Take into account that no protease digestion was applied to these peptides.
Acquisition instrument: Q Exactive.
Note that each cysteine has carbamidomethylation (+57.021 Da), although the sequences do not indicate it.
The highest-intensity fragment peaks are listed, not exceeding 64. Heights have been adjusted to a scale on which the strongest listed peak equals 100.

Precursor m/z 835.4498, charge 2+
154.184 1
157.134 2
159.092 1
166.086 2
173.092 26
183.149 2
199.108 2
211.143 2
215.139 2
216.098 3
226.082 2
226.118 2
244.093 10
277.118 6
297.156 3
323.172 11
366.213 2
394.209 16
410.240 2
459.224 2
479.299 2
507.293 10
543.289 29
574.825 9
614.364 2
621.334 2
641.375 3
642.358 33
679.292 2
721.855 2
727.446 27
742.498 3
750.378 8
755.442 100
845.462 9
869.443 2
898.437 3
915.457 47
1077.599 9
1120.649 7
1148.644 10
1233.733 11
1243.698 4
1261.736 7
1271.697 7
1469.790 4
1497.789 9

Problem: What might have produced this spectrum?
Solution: GRITDVIPPQAINEF (almost certain)

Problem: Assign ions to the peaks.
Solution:
  166.086 y1
  183.149 int. IP-CO
  211.143 int. IP
  215.139 int. IT
  216.098 int. NE-CO
  226.082 int. NE-H2O
  226.118 int. PQ
  244.093 int. NE
  277.118 y2-H2O
  297.156 int. PQA
  323.172 int. PPQ
  394.209 int. PPQA
  410.240 int. PQAI
  507.293 int. PPQAI
  543.289 b5
  574.825 b11++
  614.364 a6
  621.334 int. PPQAIN
  642.358 b6
  727.446 a7
  755.442 b7
  898.437 y8-NH3
  915.457 y8
  1077.599 b10
  1120.649 a11
  1148.644 b11
  1233.733 a12
  1261.736 b12

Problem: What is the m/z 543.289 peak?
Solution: The signal at m/z 543.289 corresponds to b5, namely the first 5 residues (GRITD), charge 1+.

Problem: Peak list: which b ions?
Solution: b5, b6, b7, b10, b11 and b12.